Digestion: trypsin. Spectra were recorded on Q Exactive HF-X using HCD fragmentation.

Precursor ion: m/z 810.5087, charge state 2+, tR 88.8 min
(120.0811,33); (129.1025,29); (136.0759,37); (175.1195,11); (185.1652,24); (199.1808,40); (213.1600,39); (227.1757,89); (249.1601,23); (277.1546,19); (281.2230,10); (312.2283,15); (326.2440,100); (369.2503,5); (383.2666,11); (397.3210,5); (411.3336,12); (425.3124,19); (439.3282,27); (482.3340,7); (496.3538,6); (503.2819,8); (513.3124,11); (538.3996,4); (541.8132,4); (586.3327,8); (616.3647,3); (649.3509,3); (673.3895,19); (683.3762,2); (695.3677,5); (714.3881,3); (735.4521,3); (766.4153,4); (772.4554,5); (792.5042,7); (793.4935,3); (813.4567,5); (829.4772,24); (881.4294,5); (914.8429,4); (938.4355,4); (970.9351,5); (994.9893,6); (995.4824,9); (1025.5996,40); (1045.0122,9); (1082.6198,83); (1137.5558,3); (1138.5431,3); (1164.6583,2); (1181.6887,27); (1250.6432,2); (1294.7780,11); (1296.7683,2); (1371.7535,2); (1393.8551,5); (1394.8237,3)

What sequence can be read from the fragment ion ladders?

The precursor ion (m/z 810.5087, charge 2+) has a neutral mass of 1619.003 Da.

y series, read from the C-terminus, starting from water plus a proton (19.018):
y 503.2819: +484.2641 = unidentified residues
y 616.3647: +113.0828 = L/I
y 673.3895: +57.0248 = G
y 772.4554: +99.0659 = V
y 829.4772: +57.0218 = G
y 1025.5996: +196.1224 = perhaps P + V (order unknown)
y 1082.6198: +57.0202 = G
y 1181.6887: +99.0689 = V
y 1294.7780: +113.0893 = L/I
y 1393.8551: +99.0771 = V
From: last y ion; to: whole peptide (MH+); difference: 226.16 = tentatively L/I + L/I

Reading the b ions from the N-terminus, with a proton (1.007) as the start:
b2 227.1757: +226.1684 = tentatively L/I + L/I
b3 326.2440: +99.0683 = V
b4 439.3282: +113.0842 = L/I
b5 538.3996: +99.0714 = V

These steps get as far as {226.1684}VLVG{196.1224}GVGL{484.2641}, leaving the gaps open. I and L are not distinguished.

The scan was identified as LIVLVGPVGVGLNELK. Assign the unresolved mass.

LI weighs 226.168, for the gap of 226.1684.
PV weighs 196.121, for the gap of 196.1224.
NELK weighs 484.265, for the gap of 484.2641.
Total: 1619.002 Da calculated, 1619.003 Da from the precursor.

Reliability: very high
Fragment annotation:
326.24 b3
227.18 b2
1082.62 y11
1025.60 y10
199.18 a2
213.16 internal IV
129.10 y1-H2O
439.33 b4
1181.69 y12
829.48 y8
185.17 internal IV-CO
425.31 internal IVLV
673.39 y6
312.23 internal VLV
411.33 a4
1294.78 y13
503.28 y4
369.25 internal VLVG
772.46 y7
1393.86 y14
538.40 b5
541.81 y11++
616.36 y5
1164.66 y12-NH3